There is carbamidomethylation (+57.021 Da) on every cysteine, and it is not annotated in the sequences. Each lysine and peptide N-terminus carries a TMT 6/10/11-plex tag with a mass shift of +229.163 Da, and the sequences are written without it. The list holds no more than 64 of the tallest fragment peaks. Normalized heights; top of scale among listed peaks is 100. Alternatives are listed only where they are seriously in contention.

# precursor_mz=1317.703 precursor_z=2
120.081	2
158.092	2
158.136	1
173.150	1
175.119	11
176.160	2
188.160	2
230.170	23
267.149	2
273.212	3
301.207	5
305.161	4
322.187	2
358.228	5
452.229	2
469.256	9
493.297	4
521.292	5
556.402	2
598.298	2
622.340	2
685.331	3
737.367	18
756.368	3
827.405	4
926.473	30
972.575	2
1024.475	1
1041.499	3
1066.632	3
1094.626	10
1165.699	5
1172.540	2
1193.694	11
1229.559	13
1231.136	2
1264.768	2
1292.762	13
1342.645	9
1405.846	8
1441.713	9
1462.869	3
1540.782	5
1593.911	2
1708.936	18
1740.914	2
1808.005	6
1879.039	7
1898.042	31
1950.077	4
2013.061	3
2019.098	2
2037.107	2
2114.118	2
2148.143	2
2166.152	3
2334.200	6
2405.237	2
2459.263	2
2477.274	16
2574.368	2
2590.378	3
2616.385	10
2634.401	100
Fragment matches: 175.119 y1 +R, 322.187 y2 +F, 469.256 y3 +F, 598.298 y4 +E, 685.331 y5 +S, 756.368 y6 +A, 827.405 y7 +A, 926.473 y8 +V, 1041.499 y9 +D, 1172.540 y10 +M, 1229.559 y11 +G, 1342.645 y12 +I, 1441.713 y13 +V, 1540.782 y14 +V, 1898.042 y15 +K, 2013.061 y16 +D, 2114.118 y17 +T, 2334.200 y19 +GY, 301.207 b1 +A, 358.228 b2 +G, 521.292 b3 +Y, 622.340 b4 +T, 737.367 b5 +D, 1094.626 b6 +K, 1193.694 b7 +V, 1292.762 b8 +V, 1405.846 b9 +I, 1462.869 b10 +G, 1593.911 b11 +M, 1708.936 b12 +D, 1808.005 b13 +V, 1879.039 b14 +A, 1950.077 b15 +A, 2037.107 b16 +S, 2166.152 b17 +E, 158.092 y1-NH3, 305.161 y2-NH3, 452.229 y3-NH3, 1024.475 y9-NH3, 2019.098 b16-H2O, 2148.143 b17-H2O, 273.212 a1, 493.297 a3, 1066.632 a6, 1165.699 a7, 1264.768 a8, 2634.401 precursor, 556.402 int KVV, 120.081 Imm-F, 230.170 tag ion
Likeliest peptide: AGYTDKVVIGMDVAASEFFR (confidence 0.99)
PTMs: only the fixed ones; Molecular formula: C114[13C]8H190N26[15N]2O34S; Intensity explained: 90%; Bond coverage: 19 of 19; Source protein: Alpha-enolase (ENO1, P06733); Measured neutral mass: 2633.391 Da; Stretches of unproven order: none

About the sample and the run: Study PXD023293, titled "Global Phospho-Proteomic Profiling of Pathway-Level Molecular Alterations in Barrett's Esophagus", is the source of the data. Sample source (organism): Homo sapiens. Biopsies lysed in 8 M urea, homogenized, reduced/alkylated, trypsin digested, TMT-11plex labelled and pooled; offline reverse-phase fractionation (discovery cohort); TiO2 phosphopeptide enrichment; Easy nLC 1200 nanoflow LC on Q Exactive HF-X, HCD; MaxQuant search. Digested with trypsin. Acquired on Q Exactive HF-X. Note that fragments of known charge are reported as if singly charged.